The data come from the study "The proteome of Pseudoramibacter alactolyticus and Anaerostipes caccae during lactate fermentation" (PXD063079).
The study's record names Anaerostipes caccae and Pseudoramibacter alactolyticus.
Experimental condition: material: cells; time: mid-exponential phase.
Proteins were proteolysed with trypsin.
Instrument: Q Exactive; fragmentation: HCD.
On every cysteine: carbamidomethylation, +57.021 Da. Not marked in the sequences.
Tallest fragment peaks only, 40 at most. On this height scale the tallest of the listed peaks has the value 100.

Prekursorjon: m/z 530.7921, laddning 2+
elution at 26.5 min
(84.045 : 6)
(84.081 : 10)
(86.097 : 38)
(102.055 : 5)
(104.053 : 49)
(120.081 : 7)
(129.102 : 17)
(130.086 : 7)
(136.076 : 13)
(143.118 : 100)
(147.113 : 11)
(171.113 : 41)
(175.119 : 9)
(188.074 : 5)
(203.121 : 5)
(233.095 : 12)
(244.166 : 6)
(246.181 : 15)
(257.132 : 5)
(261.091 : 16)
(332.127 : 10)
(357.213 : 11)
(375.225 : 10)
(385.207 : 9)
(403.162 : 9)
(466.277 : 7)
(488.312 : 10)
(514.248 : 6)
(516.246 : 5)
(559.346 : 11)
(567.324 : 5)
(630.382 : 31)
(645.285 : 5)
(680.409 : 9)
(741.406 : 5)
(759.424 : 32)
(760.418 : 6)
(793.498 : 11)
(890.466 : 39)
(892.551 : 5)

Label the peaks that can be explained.
y1 +K (147.113); y2 +V (246.181); y3 +E (375.225); y4 +I (488.312); y5 +A (559.346); y6 +A (630.382); y7 +E (759.424); y8 +M (890.466); b2 +AV (171.113); y1-H2O (129.102); y1-NH3 (130.086); y3-H2O (357.213); a2 (143.118); int ME-CO (233.095); int ME (261.091); int MEA (332.127); int EAAI (385.207); int MEAA (403.162); immonium E-H2O (84.045); immonium K-NH3 (84.081); immonium L/I (86.097); immonium E (102.055); immonium M (104.053)

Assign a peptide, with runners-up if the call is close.
AVMEAAIEVK
Chance of being right: 99%
Competing matches: none
Likely interfering peptide: VNDGEGQVLLTYKR, 3+, precursor 531.29. Ions: y1 (175.119); y3 (466.277); y4 (567.324); y5 (680.409); y6 (793.498)